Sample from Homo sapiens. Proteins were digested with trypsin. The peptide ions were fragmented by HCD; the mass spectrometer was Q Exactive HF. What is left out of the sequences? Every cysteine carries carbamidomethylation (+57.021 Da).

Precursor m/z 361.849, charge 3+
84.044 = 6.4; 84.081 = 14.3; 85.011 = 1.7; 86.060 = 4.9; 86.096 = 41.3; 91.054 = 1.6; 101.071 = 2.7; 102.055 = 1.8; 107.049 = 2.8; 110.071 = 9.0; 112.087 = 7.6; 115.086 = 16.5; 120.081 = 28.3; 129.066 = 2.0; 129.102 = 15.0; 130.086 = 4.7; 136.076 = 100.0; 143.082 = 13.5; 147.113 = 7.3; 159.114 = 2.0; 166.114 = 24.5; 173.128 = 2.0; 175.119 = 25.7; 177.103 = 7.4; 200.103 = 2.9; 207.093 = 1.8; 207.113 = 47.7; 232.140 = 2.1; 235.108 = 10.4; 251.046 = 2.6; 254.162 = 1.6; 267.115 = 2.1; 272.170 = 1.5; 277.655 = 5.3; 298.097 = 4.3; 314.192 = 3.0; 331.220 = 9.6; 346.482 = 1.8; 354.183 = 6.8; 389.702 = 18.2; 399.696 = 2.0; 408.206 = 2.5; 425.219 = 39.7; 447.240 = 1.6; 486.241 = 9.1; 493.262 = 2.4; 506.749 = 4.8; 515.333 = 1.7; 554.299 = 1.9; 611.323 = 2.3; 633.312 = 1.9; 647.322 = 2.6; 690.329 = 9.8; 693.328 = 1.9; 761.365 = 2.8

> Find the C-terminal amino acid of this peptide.
Arginine (R)

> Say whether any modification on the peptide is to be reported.
No modifications to list.

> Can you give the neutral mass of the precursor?
A neutral mass of 1082.525 Da follows from (m/z − 1.00728) × 3.

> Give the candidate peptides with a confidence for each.
AYAAGFGDRR (firm, 99%)

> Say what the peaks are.
y1 = 175.119, y2 = 331.220, y2^2 = 166.114, y6^2 = 354.183, y7^2 = 389.702, y8^2 = 425.219, y9^2 = 506.749, b2 = 235.108, y2-NH3 = 314.192, y4-NH3 = 486.241, y5-NH3 = 633.312, y6-NH3 = 690.329, y7-NH3 = 761.365, a2 = 207.113, internal AG-CO = 101.071, internal AA-CO = 115.086, internal AG = 129.066, internal AA = 143.082, internal AAG = 200.103, imm(R-NH3) = 112.087, imm(F) = 120.081, imm(Y) = 136.076

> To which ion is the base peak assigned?
The m/z 136.076 peak is imm(Y), meaning the immonium ion of tyrosine.